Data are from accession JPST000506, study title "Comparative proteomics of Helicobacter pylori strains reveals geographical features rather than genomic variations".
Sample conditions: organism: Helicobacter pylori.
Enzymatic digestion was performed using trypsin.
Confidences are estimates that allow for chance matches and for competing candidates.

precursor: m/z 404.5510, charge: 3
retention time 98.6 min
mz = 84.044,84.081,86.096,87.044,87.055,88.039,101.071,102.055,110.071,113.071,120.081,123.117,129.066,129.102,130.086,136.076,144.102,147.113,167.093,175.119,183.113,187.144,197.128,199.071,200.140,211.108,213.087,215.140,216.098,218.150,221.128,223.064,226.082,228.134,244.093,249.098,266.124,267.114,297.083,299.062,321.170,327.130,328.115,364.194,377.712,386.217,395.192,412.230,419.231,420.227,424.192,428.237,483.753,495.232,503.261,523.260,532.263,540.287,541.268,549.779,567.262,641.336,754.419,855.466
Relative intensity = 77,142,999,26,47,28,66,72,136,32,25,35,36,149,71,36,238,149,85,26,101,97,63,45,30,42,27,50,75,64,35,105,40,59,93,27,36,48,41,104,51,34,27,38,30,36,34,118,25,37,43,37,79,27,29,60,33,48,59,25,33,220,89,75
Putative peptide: LNETLTQH[+57.0215]AK
Estimated confidence: 90%
Calculated monoisotopic mass: 1210.6306 Da
Precursor mass error: +0.5 ppm
Cleavages seen: 9 of 9
Neutral mass: 1210.631 Da
Ion assignments:
84.044: imm(E-H2O)
84.081: imm(K-NH3)
86.096: imm(L/I)
87.055: imm(N)
101.071: imm(Q)
102.055: imm(E)
110.071: imm(H)
129.102: y1-H2O+
130.086: y1-NH3+
147.113: y1+
187.144: internal TL-CO
197.128: internal TL-H2O
200.140: a2+
211.108: b2-NH3+
215.140: internal TL
216.098: internal NE-CO
218.150: y2+
226.082: internal NE-H2O
228.134: b2+
244.093: internal NE
266.124: internal H[+57.0215]A
321.170: y5++
377.712: y6++
412.230: y3+
419.231: y7-H2O++
424.192: internal TQH[+57.0215]
428.237: y7++
483.753: y8-H2O++
495.232: internal TQH[+57.0215]A
523.260: y4-NH3+
540.287: y4+
541.268: y9-NH3++
549.779: y9++
641.336: y5+
754.419: y6+
855.466: y7+